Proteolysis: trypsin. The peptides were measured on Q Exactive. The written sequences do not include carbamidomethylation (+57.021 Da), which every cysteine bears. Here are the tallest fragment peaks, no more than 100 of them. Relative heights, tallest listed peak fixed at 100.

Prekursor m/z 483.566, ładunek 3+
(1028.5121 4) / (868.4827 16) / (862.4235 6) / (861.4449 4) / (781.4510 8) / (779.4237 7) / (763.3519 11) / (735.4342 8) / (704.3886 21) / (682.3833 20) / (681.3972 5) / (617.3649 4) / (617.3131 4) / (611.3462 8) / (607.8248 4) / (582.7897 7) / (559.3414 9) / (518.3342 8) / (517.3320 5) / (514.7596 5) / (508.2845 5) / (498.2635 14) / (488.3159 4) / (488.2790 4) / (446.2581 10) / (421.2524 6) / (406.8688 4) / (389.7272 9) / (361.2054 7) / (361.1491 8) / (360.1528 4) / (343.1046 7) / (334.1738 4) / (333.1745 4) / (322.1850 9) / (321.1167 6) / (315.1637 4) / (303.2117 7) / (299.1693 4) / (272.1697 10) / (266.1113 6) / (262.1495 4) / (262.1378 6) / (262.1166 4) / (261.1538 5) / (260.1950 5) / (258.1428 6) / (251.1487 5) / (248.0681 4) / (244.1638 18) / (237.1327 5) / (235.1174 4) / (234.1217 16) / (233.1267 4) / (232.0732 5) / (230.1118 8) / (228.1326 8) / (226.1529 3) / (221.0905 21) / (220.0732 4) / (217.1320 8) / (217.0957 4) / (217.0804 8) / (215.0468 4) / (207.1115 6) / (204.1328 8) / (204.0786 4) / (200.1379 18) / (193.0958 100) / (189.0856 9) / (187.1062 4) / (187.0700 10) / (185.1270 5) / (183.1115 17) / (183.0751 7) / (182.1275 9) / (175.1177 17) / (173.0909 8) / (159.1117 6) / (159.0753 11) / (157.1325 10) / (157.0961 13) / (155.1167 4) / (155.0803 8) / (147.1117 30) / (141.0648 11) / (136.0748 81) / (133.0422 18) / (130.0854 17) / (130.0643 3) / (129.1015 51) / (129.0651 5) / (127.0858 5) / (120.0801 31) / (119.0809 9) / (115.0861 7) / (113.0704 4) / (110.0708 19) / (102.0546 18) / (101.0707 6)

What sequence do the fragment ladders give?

With a charge of 3+, the precursor at m/z 483.566 amounts to 1447.676 Da as a neutral molecule.

We read the y series from the C-terminus, starting from water plus a proton (19.018):
y1 147.1117: +128.0939 = K
y2 262.1378: +115.0261 = D
y3 361.2054: +99.0676 = V
y4 498.2635: +137.0581 = H
y5 611.3462: +113.0827 = L/I
y6 682.3833: +71.0371 = A
y7 781.4510: +99.0677 = V
y8 868.4827: +87.0317 = S
y9 1028.5121: +160.0294 = C(+57.02)
From the last y ion up to MH+: 420.17 = a gap, not read here

So far the sequence reads {420.17}CSVALHVDK, with masses in place of the unread parts. Each L may be isoleucine.

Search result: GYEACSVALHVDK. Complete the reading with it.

420.17: GYEA, 420.164 by calculation
Peptide mass: 1447.677 Da (calculated).

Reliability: 99%
Fragment annotation: 147.1117 (y1), 262.1378 (y2), 361.2054 (y3), 498.2635 (y4), 611.3462 (y5), 682.3833 (y6), 781.4510 (y7), 868.4827 (y8), 1028.5121 (y9), 514.7596 (y9++), 221.0905 (b2), 129.1015 (y1-H2O), 130.0854 (y1-NH3), 193.0958 (a2), 258.1428 (int. SVA), 322.1850 (int. ALH), 421.2524 (int. VALH), 102.0546 (E immonium), 110.0708 (H immonium), 133.0422 (C(cam) immonium), 136.0748 (Y immonium)